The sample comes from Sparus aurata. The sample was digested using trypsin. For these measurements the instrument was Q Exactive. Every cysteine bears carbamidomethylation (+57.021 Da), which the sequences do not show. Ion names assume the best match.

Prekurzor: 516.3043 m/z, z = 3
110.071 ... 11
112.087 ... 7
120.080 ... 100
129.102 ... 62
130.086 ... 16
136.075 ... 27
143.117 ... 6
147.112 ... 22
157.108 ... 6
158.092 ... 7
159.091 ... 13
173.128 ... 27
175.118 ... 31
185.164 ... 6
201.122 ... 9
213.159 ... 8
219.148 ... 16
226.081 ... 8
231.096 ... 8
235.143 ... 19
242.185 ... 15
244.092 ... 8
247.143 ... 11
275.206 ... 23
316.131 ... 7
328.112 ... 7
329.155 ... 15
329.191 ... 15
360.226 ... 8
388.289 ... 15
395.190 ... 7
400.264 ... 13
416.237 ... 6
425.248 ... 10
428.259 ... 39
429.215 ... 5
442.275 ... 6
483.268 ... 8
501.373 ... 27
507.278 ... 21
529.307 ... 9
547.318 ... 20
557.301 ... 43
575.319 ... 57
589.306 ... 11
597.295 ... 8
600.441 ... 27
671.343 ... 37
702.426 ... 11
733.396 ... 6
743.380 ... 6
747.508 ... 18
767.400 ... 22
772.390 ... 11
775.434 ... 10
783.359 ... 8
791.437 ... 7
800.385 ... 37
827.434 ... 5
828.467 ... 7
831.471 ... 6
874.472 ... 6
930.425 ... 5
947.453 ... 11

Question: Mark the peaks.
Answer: 120.080 (imm(F)), 129.102 (y1-H2O), 557.301 (b5), 428.259 (b4), 800.385 (b7), 671.343 (b6), 501.373 (y4), 600.441 (y5), 173.128 (internal-TV-CO), 275.206 (y2), 147.112 (y1), 747.508 (y6), 130.086 (y1-NH3), 219.148 (internal-FV-CO), 242.185 (internal-LK), 388.289 (y3), 329.191 (b3), 400.264 (a4), 247.143 (internal-FV), 772.390 (a7), 947.453 (b8), 529.307 (a5), 201.122 (internal-TV), 244.092 (internal-EN), 360.226 (internal-FVL), 783.359 (b7-NH3), 213.159 (internal-VL), 226.081 (internal-EN-H2O), 112.087 (imm(R-NH3)), 185.164 (internal-VL-CO), 930.425 (b8-NH3)

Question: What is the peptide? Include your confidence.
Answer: RATVENEFVLLKK
Confidence in the match: high